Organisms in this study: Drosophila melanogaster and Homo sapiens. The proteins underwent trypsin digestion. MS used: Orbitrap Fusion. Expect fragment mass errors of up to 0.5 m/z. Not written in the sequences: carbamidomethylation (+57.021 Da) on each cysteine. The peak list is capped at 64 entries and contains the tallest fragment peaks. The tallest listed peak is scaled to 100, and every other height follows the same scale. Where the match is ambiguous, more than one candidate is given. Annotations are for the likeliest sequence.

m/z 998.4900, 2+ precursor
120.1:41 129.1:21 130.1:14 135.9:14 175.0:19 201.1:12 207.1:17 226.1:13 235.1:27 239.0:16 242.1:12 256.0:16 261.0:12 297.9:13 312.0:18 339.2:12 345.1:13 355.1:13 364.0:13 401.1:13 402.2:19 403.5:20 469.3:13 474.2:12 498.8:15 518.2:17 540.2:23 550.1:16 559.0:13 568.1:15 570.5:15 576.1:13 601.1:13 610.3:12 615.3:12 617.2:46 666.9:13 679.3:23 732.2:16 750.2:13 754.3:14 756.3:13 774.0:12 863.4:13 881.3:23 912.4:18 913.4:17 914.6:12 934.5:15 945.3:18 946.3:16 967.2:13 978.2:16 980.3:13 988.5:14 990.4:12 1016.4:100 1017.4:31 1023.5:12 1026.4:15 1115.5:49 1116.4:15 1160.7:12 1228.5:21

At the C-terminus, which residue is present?
R = arginine.

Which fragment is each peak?
175.0,y1
345.1,y3
402.2,y4
617.2,y7
732.2,y8
945.3,y10
1016.4,y11
1115.5,y12
1228.5,y13
235.1,b2
364.0,b3
550.1,b5
881.3,b8
980.3,b9
750.2,b7-H2O
863.4,b8-H2O
207.1,a2
120.1,imm. F
1017.4,y11 isotope
1116.4,y12 isotope

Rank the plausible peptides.
SFEADFALVANVDGASGGLR - 99%

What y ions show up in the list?
y1, y3, y4, y7, y8, y10, y11, y12 and y13.

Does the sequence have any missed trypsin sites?
No site was missed.

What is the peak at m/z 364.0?
m/z 364.0 = b3; the first 3 residues (SFE), charge 1+.